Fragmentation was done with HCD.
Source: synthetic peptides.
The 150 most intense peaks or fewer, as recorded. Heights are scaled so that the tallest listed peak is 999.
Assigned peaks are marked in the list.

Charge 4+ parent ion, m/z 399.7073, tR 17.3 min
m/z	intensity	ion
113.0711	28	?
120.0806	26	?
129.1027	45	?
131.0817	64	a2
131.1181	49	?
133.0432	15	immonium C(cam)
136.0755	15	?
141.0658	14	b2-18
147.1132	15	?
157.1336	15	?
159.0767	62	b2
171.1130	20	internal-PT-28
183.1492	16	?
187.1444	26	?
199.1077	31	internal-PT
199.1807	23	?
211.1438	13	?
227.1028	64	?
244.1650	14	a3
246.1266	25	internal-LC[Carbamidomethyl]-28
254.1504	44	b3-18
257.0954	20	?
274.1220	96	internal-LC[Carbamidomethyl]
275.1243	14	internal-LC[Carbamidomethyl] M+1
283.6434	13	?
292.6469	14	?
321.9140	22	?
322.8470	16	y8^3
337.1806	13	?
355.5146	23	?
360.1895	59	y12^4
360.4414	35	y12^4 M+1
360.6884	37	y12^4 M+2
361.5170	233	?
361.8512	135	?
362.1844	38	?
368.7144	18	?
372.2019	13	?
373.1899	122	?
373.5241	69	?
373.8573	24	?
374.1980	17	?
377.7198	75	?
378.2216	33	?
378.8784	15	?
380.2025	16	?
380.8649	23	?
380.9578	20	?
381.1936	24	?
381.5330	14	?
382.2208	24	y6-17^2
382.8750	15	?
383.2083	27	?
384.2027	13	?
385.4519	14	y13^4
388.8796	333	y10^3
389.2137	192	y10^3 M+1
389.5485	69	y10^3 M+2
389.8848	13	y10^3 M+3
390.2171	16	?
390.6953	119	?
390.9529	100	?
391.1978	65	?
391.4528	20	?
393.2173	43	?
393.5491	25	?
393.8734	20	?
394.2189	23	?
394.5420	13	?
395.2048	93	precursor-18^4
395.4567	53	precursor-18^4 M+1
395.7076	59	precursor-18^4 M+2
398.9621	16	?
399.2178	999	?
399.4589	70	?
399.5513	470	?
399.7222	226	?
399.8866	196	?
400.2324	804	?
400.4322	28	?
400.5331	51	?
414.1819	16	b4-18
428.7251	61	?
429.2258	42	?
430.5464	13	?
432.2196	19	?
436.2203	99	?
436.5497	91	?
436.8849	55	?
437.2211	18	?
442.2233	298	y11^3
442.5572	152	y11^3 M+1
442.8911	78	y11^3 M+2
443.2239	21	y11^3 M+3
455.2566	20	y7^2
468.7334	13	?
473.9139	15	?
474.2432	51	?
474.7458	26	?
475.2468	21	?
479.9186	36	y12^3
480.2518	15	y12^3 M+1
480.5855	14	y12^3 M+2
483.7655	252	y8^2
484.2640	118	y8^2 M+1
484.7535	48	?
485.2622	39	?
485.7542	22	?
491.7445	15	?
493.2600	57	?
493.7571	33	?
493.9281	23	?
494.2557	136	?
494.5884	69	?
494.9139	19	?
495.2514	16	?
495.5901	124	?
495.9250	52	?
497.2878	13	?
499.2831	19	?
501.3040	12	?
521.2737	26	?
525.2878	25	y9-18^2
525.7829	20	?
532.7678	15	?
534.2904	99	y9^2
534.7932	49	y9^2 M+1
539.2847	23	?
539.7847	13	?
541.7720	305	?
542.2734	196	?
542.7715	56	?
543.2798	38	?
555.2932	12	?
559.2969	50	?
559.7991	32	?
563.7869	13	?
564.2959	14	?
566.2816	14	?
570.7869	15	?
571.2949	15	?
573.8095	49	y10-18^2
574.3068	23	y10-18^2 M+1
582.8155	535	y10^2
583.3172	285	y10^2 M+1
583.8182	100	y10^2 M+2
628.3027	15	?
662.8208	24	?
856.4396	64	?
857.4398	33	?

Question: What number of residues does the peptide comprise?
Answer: Residue count: 14.

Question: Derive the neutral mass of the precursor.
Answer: 1594.800 Da; that is (m/z − 1.00728) times 4.

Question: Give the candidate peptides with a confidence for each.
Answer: GTLC[Carbamidomethyl]PTGEQRIHAR - 0.99